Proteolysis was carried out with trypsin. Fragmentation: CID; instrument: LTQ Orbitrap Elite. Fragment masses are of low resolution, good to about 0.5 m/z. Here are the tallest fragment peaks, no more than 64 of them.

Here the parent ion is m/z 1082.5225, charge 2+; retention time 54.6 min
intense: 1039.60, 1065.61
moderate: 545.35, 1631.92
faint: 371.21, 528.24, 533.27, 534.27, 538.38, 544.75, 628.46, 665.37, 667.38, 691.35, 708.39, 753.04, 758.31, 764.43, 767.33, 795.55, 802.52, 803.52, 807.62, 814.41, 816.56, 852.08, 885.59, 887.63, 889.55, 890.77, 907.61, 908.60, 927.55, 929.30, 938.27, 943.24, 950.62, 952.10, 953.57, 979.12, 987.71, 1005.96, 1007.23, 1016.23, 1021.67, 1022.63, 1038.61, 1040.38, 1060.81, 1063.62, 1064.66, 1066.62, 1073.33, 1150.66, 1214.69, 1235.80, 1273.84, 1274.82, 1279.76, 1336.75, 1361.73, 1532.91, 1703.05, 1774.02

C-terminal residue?
Aspartate, D.

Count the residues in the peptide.
Peptide length = 23 residues.

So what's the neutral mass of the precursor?
2163.030 Da, from (m/z − 1.00728) × 2.

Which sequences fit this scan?
AAANGHPLAFAEEGPVVAAEAGD [99%]

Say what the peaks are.
533.27 = y6, 803.52 = b9, 885.59 = y10, 950.62 = b10, 952.10 = b20^2+, 987.71 = b21^2+, 1021.67 = b11, 1022.63 = b11 M+1, 1150.66 = b12, 1214.69 = y13, 1279.76 = b13, 1336.75 = b14, 1361.73 = y14, 1532.91 = b16, 1631.92 = b17, 1703.05 = b18, 1774.02 = b19

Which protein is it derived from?
Protein RecA (recA, A0A1E7YJF7), residues 325 to 347.

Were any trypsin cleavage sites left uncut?
Missed cleavages: none.

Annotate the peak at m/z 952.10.
The peak at m/z 952.10 comes from b20^2+, that is, the first 20 residues (AAANGHPLAFAEEGPVVAAE), charge 2+.

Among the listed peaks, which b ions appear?
b9, b10, b11, b12, b13, b14, b16, b17, b18, b19, b20 and b21.